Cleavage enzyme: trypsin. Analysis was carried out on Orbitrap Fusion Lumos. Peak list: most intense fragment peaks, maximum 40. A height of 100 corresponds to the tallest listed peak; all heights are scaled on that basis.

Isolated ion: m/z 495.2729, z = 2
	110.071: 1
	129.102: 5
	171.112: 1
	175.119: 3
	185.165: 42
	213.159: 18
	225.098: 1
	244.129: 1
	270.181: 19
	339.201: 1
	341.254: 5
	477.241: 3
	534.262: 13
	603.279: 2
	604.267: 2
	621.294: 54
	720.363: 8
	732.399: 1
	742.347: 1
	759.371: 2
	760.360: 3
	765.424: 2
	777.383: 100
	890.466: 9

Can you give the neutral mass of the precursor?
Applying (m/z − 1.00728) × 2 yields 988.531 Da.

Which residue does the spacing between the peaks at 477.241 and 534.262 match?
The peaks are 57.021 apart, matching glycine (G) with residue mass 57.021.

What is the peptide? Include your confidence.
1. VLGVSGSQSR | high, 99%

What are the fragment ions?
171.112 [internal-LG]; 175.119 [y1]; 185.165 [a2]; 213.159 [b2]; 244.129 [internal-GVS]; 270.181 [b3]; 477.241 [y4]; 534.262 [y5]; 603.279 [y6-H2O]; 604.267 [y6-NH3]; 621.294 [y6]; 720.363 [y7]; 759.371 [y8-H2O]; 760.360 [y8-NH3]; 777.383 [y8]; 890.466 [y9]

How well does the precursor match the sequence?
Referenced to the computed m/z of 495.2724, the error is +1.1 ppm.